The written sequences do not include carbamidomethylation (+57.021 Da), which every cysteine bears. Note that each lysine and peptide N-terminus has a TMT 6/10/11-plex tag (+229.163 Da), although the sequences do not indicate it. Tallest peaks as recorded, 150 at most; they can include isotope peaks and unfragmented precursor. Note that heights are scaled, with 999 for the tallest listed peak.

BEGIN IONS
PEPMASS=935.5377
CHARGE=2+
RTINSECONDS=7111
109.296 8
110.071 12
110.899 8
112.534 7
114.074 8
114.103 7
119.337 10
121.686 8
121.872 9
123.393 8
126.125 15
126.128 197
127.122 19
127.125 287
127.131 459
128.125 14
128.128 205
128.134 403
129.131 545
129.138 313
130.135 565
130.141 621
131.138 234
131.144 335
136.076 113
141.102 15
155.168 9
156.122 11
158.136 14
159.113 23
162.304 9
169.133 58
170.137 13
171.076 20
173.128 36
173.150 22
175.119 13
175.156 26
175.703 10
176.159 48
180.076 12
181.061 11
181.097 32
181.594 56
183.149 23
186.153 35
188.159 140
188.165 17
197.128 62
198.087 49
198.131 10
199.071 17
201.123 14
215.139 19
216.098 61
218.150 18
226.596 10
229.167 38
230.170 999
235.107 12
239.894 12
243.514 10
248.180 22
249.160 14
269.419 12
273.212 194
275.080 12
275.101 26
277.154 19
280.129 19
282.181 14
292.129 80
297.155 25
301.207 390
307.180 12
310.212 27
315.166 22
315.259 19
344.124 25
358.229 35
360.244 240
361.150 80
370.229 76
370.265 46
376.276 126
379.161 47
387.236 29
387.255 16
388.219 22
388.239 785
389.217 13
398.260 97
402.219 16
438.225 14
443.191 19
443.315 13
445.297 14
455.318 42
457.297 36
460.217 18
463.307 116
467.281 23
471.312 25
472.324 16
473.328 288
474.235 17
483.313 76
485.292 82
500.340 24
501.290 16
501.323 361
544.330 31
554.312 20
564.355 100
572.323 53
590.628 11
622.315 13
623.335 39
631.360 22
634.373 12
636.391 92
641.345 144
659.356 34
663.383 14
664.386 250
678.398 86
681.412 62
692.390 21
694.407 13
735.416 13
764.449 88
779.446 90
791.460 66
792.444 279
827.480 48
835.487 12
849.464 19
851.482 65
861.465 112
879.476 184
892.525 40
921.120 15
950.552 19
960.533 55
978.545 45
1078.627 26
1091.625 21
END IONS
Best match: ASIYQSVITNTSK (confidence 99%)
PTMs: only the fixed ones
Elemental formula: C77[13C]8H142N18[15N]2O26
Error: -0.3 ppm
Bond coverage: 12 of 12
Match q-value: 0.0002
Precursor neutral mass: 1869.061 Da
Residues the ladder does not order: none
Peaks accounted for: reporter ion = 126.125 | reporter ion = 126.128 | reporter ion = 127.122 | reporter ion = 127.125 | reporter ion = 127.131 | reporter ion = 128.125 | reporter ion = 128.128 | reporter ion = 128.134 | reporter ion = 129.131 | reporter ion = 129.138 | reporter ion = 130.135 | reporter ion = 130.141 | reporter ion = 131.138 | reporter ion = 131.144 | immonium Y = 136.076 | int(SI-CO) = 173.128 | int(IT-H2O) = 197.128 | int(QS-H2O) = 198.087 | int(IT-H2O) isotope = 198.131 | int(SI) = 201.123 | int(IT) = 215.139 | int(QS) = 216.098 | cleaved tag = 230.170 | int(IY-CO) = 249.160 | a(1)+ = 273.212 | int(IY) = 277.154 | int(YQ) = 292.129 | int(QSV-H2O) = 297.155 | b(1)+ = 301.207 | int(QSV) = 315.166 | a(2)+ = 360.244 | int(YQS-H2O) = 361.150 | b(2)-H2O+ = 370.229 | y(1)+ = 376.276 | int(YQS) = 379.161 | b(2)+ = 388.239 | y(2)-H2O+ = 445.297 | y(2)+ = 463.307 | a(3)+ = 473.328 | b(3)-H2O+ = 483.313 | b(3)+ = 501.323 | y(3)+ = 564.355 | a(4)+ = 636.391 | b(4)+ = 664.386 | y(4)+ = 678.398 | a(5)+ = 764.449 | y(5)+ = 779.446 | b(5)+ = 792.444 | a(6)+ = 851.482 | b(6)-H2O+ = 861.465 | b(6)+ = 879.476 | y(6)+ = 892.525 | a(7)+ = 950.552 | b(7)-H2O+ = 960.533 | b(7)+ = 978.545 | y(8)+ = 1078.627 | b(8)+ = 1091.625

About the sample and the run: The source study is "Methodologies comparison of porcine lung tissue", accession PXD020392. Source species: Sus scrofa domesticus. The sample: material: lung tissue; tmt mix: control and hydrogen sulfide inhalation lung samples; fraction: fraction 4. Cleaved with trypsin. Fragmentation by HCD; spectra measured on Orbitrap Fusion Lumos.